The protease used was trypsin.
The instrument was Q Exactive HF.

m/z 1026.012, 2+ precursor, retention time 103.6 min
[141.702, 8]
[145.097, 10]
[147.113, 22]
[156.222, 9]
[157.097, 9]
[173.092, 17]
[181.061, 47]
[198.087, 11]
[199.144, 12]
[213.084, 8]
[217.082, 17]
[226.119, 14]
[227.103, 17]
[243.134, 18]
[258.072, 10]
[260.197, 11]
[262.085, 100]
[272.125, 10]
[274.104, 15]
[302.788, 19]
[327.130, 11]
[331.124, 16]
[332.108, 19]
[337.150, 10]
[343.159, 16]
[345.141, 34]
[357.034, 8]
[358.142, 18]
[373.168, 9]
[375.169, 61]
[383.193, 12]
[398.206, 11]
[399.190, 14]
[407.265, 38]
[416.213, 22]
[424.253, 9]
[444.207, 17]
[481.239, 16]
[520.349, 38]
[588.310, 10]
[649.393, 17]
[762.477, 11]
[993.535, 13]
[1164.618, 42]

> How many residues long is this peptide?
19 residues in total.

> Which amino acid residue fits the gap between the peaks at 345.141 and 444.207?
Spacing 99.066 -> valine (V), residue mass 99.068.

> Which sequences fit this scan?
#1 ATDGVTDNIATDDIELFLK	firm, 99%

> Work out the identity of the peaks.
147.113 [y1], 260.197 [y2], 407.265 [y3], 520.349 [y4], 649.393 [y5], 762.477 [y6], 1164.618 [y10], 173.092 [b2], 345.141 [b4], 444.207 [b5], 327.130 [b4-H2O], 145.097 [a2], 416.213 [a5], 272.125 [internal DGV], 274.104 [internal TDG], 331.124 [internal TDN], 332.108 [internal TDD], 343.159 [internal DNI]

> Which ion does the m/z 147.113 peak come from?
m/z 147.113 is identified as y1, representing the last residue (K), charge 1+.

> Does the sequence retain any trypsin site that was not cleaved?
None were missed.